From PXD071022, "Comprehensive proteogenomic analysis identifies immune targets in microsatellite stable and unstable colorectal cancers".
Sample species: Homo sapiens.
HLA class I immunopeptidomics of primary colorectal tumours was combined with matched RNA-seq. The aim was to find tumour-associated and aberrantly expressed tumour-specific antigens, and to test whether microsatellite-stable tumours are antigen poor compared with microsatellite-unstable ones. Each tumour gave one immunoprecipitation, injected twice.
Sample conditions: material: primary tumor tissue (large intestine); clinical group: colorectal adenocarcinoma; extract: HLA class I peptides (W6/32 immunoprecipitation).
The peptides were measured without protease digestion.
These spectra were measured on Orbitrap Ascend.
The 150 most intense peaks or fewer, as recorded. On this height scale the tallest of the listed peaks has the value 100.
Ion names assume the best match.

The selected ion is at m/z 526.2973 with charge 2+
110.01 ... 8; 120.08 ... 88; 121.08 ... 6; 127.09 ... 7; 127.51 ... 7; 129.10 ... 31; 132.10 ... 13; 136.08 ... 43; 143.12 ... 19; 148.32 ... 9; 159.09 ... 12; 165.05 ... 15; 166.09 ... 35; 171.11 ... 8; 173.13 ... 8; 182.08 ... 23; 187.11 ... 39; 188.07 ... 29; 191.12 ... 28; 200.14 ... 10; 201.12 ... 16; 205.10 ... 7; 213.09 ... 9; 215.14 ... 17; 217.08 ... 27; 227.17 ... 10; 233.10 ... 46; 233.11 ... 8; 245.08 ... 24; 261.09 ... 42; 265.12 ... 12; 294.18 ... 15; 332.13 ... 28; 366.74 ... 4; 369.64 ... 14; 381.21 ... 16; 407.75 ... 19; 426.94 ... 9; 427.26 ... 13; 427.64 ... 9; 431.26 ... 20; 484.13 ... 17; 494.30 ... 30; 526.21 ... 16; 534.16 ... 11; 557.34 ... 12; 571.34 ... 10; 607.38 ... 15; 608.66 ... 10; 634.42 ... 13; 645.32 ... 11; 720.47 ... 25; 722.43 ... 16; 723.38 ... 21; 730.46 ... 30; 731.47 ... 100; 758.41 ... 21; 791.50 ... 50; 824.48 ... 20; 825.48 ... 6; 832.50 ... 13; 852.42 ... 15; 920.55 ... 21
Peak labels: 166.09 y1 +F, 294.18 y2 +K, 381.21 y3 +S, 494.30 y4 +I, 607.38 y5 +I, 720.47 y6 +L, 791.50 y7 +A, 920.55 y8 +E, 261.09 b2 +ME, 332.13 b3 +A, 758.41 b7, 233.10 a2, 427.26 internal EALI, 120.08 immonium F, 121.08 immonium F M+1
Plausible peptides:
1. MEALIISKF	very high
Formula: C49H82N10O13S | Theoretical neutral mass: 1050.5784 Da | Mass error: +1.6 ppm | Share of listed intensity explained: 35% | Backbone bonds with an ion: 8 of 8